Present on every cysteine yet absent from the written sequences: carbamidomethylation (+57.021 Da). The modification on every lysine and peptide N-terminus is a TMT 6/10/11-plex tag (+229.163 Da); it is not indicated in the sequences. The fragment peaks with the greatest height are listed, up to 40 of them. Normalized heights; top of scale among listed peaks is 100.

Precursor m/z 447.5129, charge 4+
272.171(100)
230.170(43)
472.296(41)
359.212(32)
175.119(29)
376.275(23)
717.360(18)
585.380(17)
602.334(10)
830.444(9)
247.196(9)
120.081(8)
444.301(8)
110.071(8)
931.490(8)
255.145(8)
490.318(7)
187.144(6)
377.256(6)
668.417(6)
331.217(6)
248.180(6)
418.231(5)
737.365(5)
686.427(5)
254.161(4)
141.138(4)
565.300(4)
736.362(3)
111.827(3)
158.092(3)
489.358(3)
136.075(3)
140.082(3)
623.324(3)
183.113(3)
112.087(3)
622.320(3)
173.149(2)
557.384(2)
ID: ELLTLDEKDPR, near certain
Calculated mass: 1786.0242 Da
Intensity explained: 71%
Bonds covered: 6 of 10
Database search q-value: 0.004
From protein: Small ribosomal subunit protein uS4 (Rps9, Q6ZWN5)
Residues: 59-69
Species: Mus musculus
Neutral mass: 1786.022 Da
What each peak is: 272.171 is y2, 230.170 is intact tag, 472.296 is b2, 359.212 is b1, 175.119 is y1, 717.360 is internal-DEKD, 585.380 is b3, 602.334 is internal-DEK, 444.301 is a2, 255.145 is y2-17, 668.417 is b4-18, 331.217 is a1, 686.427 is b4, 254.161 is y2-18, 158.092 is y1-17, 112.087 is R-17 immonium, 557.384 is a3

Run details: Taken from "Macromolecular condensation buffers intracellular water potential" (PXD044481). Species sampled: Mus musculus. Sample details: material: primary lung fibroblasts; tmt channels: control, hypoosmotic, hyperosmotic, low temperature, high temperature (duplicates) mixed in one run. Enzyme used for proteolysis: trypsin. Instrument: Q Exactive; fragmentation: HCD.